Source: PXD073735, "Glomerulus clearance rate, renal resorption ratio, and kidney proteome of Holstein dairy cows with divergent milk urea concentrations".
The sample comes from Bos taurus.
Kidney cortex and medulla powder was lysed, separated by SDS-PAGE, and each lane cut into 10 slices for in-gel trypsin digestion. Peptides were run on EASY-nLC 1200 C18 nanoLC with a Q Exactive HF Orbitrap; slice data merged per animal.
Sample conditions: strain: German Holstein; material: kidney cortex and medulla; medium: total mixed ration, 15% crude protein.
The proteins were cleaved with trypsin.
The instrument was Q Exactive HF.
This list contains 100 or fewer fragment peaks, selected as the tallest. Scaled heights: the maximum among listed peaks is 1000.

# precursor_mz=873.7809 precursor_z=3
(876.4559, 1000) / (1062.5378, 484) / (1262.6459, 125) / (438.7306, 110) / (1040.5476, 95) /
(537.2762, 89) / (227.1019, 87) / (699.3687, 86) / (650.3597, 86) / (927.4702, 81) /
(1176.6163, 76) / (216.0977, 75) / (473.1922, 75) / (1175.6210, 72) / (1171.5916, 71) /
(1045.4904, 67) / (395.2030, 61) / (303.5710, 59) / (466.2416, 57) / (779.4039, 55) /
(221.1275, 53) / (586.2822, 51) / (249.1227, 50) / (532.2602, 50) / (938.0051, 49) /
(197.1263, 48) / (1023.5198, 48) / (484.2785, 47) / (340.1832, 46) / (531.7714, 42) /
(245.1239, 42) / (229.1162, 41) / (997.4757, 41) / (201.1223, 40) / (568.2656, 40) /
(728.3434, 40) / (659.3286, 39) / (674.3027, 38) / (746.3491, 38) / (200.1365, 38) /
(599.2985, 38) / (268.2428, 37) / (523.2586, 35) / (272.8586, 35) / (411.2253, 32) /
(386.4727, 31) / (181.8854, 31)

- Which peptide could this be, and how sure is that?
  SQQELLLDLMWSIWPELAAYGR
Probability: 0.99
Other contenders: none

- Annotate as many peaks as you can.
  201.1223 -> int SI, 216.0977 -> b2+, 227.1019 -> int PE, 229.1162 -> int LD, 340.1832 -> int PEL, 395.2030 -> y3+, 411.2253 -> int PELA, 438.7306 -> y8++, 466.2416 -> y4+, 473.1922 -> b4+, 484.2785 -> int QELL, 523.2586 -> y9-NH3++, 531.7714 -> y9++, 537.2762 -> y5+, 568.2656 -> b5-H2O+, 586.2822 -> b5+, 650.3597 -> y6+, 699.3687 -> b6+, 779.4039 -> y7+, 876.4559 -> y8+, 927.4702 -> b8+, 1023.5198 -> b9-NH3+, 1040.5476 -> b9+, 1062.5378 -> y9+, 1171.5916 -> b10+, 1175.6210 -> y10+, 1176.6163 -> y10+ M+1, 1262.6459 -> y11+

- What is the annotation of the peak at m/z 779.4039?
  m/z 779.4039 is labelled y7+, which refers to the last 7 residues (ELAAYGR), charge 1+.

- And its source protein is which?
  Ubiquitin protein ligase E3 component n-recognin 4 (UBR4, A0AAA9TU63), residues 3507 to 3528.